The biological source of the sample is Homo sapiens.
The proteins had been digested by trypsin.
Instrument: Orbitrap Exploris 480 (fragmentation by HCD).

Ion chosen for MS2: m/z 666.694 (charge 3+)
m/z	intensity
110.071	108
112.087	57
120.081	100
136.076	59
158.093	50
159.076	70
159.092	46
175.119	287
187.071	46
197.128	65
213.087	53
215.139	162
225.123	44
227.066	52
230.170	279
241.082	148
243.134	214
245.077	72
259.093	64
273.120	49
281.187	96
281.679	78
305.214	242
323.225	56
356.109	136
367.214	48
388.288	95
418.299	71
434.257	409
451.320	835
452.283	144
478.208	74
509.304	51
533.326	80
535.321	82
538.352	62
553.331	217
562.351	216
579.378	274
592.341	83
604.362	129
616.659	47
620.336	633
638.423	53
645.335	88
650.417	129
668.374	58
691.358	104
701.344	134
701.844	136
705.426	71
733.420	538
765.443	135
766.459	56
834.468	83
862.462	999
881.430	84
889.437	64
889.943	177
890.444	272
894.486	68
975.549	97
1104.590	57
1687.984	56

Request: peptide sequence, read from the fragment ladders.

From precursor m/z 666.694 and charge 3+, the neutral mass comes to 1997.060 Da.

From the C-terminus, the y series, with water plus one proton (19.018) as its origin:
y1 451.320: +432.302 = K(+304.21)
y2 579.378: +128.058 = Q
y3 650.417: +71.039 = A
y4 765.443: +115.026 = D
y5 894.486: +129.043 = E
From: last y ion; to: whole peptide (MH+); difference: 1103.58 = an unresolved gap

b ladder (N-terminus first), start = proton (1.007):
b1 434.257: +433.250 = E with the terminal +304.21
b2 620.336: +186.079 = W
b3 733.420: +113.084 = L/I
b4 862.462: +129.042 = E
b5 975.549: +113.087 = L/I
b6 1104.590: +129.041 = E

(tmtpro)-EWLELEEDAQK(tmtpro) is the matched peptide, and its calculated mass is 1997.060 Da. Caveat: nothing in these steps tells L from I.

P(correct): 99%
Fragment matches: int DA-CO (159.076) | imm(W) (159.092) | int DA (187.071) | int LE-CO (215.139) | int LE-H2O (225.123) | int ED-H2O (227.066) | int EE-H2O (241.082) | int LE (243.134) | int ED (245.077) | int EE (259.093) | y2-NH3^2+ (281.679) | tag ion (305.214) | b1 (434.257) | y1 (451.320) | y2-NH3 (562.351) | y2 (579.378) | a2 (592.341) | b2 (620.336) | y3 (650.417) | a3 (705.426) | b3 (733.420) | y4 (765.443) | a4 (834.468) | b4 (862.462) | y5 (894.486) | b5 (975.549) | b6 (1104.590)